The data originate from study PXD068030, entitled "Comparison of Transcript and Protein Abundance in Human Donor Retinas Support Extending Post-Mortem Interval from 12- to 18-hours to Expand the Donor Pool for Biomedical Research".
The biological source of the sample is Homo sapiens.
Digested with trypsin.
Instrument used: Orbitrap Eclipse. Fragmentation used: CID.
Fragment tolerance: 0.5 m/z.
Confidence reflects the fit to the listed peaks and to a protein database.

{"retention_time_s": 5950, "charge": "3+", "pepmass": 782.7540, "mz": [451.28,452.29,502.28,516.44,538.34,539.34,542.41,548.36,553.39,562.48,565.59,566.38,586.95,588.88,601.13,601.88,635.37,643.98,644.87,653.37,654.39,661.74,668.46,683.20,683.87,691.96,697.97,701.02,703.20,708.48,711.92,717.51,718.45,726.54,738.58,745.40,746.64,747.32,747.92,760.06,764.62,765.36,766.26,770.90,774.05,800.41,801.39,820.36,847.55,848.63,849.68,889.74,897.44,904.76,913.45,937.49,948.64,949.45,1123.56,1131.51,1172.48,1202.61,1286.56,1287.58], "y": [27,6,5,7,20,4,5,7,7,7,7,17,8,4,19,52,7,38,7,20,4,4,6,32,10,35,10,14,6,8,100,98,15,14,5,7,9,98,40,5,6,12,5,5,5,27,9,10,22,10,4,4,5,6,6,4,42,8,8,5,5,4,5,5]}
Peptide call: (+304.21)-LYENLGEYFIFDSK(+304.21)
Assignment confidence: good, 90%
Chemical formula: C99[13C]14H166N18[15N]4O31
Theoretical neutral mass: 2345.2440 Da
Source protein: Protein diaphanous homolog 2 (DIAPH2, O60879)
Protein positions: 971-984
Taxon: Homo sapiens
Order not shown by the fragments: L1-L5, G6-E7
Assignments:
451.28 → y1
452.29 → y1 iso1
538.34 → y2
539.34 → y2 iso1
562.48 → b7(2+)
643.98 → b8(2+)
653.37 → y3
654.39 → y3 iso1
708.48 → b9-H2O(2+)
717.51 → b9(2+)
774.05 → b10(2+)
800.41 → y4
801.39 → y4 iso1
847.55 → b11(2+)
913.45 → y5
937.49 → b5
948.64 → b13(2+)
1123.56 → b7
1286.56 → b8
1287.58 → b8 iso1